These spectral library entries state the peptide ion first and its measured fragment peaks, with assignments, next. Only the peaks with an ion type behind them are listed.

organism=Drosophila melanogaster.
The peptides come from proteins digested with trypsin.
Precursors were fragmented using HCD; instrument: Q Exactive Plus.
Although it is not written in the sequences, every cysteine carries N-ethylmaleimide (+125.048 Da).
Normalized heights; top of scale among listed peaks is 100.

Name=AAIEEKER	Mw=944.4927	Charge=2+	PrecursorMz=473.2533
m/z INTENSITY assignment
84.0450 1 Imm-E-18
84.0813 4 Imm-K-17
86.0971 100 Imm-L/I
102.0553 2 Imm-E
112.0873 2 Imm-R-17
115.0869 29 a2
143.0816 28 b2
157.1336 7 AI-28 internal
158.0925 1 y1-17
175.1190 20 y1
185.1287 4 AI internal
215.1391 3 IE-28 internal
228.1713 2 a3
243.1340 7 IE internal
256.1653 13 b3
281.1542 2 y4(2+)
304.1612 5 y2
314.1711 2 AIE internal
336.6693 9 y5-18(2+)
345.6743 7 y5(2+)
372.1752 2 IEE internal
385.2090 3 b4
402.2165 73 y6(2+)
428.7323 2 y7-18(2+)
432.2572 12 y3
437.7352 35 y7(2+)
464.2496 5 prec-18(2+)
543.2880 2 y4-18
561.2992 30 y4
672.3260 4 y5-18
690.3417 59 y5
771.3875 2 b7
803.4250 23 y6
874.4634 3 y7
Estimated probability: 99%

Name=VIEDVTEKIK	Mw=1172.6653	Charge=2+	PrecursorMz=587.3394
m/z INTENSITY assignment
84.0814 12 Imm-K-17
86.0971 100 Imm-L/I
102.0555 4 Imm-E
129.1024 18 y1-18
130.0865 8 y1-17
147.1129 18 y1
185.1650 84 a2
213.1599 39 b2
215.1392 4 IE-28 internal
243.1339 6 IE internal
342.2026 5 b3
388.2921 5 y3
457.2331 5 b4
472.2578 7 y8-18(2+)
481.2645 7 y8(2+)
537.8060 22 y9(2+)
618.3817 11 y5
717.4510 7 y6
832.4774 15 y7
943.5105 7 y8-18
961.5201 65 y8
1074.6122 5 y9
Estimated probability: 99%

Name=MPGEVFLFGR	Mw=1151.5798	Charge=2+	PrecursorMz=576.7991
m/z INTENSITY assignment
84.0451 10 Imm-E-18
86.0971 100 Imm-L/I
102.0555 11 Imm-E
104.0534 40 Imm-M
112.0874 3 Imm-R-17
120.0811 32 Imm-F
127.0869 4 PG-28 internal
155.0818 12 PG internal
175.1192 12 y1
201.1058 10 a2
201.1235 6 EV-28 internal
229.1011 5 b2
229.1186 3 EV internal
232.1409 5 y2
284.1243 18 PGE internal
286.1219 4 b3
286.1400 4 GEV internal
379.2093 10 y3
383.1927 11 PGEV internal
415.1648 6 b4
492.2926 10 y4
502.2711 4 y9-18(2+)
511.2774 52 y9(2+)
514.2333 4 b5
639.3622 28 y5
738.4308 19 y6
867.4741 7 y7
924.4939 38 y8
1021.5468 25 y9
Estimated probability: 99%

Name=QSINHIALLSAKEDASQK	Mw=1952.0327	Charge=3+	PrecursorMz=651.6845
m/z INTENSITY assignment
147.1132 10 y1
157.1340 3 IA-28 internal
185.1289 6 IA internal
198.0879 3 b2-18
216.0987 4 b2
258.1456 4 y2-17
275.1716 3 y2
373.7007 11 b7-18(2+)
382.7072 3 b7(2+)
403.2077 5 y7(2+)
430.2430 6 b8-18(2+)
433.2404 10 y4
438.7256 3 y8(2+)
482.2410 10 y9(2+)
548.2688 4 y5
562.2744 5 b5-18
563.2601 6 b5-17
630.8462 4 y12(2+)
631.3474 5 y12(2+) isotope
645.6822 49 prec-18(3+)
646.0123 100 prec-17(3+)
659.3037 3 y6-18
676.3450 5 b6-17
677.3106 11 y6
687.3903 6 y13(2+)
747.3749 6 b7-17
752.4001 5 b14-17(2+)
755.9141 8 y14(2+)
805.4080 10 y7
812.9391 6 y15(2+)
860.4633 14 b8-17
869.4813 5 y16(2+)
876.4419 9 y8
963.4726 13 y9
973.5544 5 b9-17
1059.6000 3 b10-18
1076.5635 6 y10
1189.6464 4 y11
Estimated probability: 99%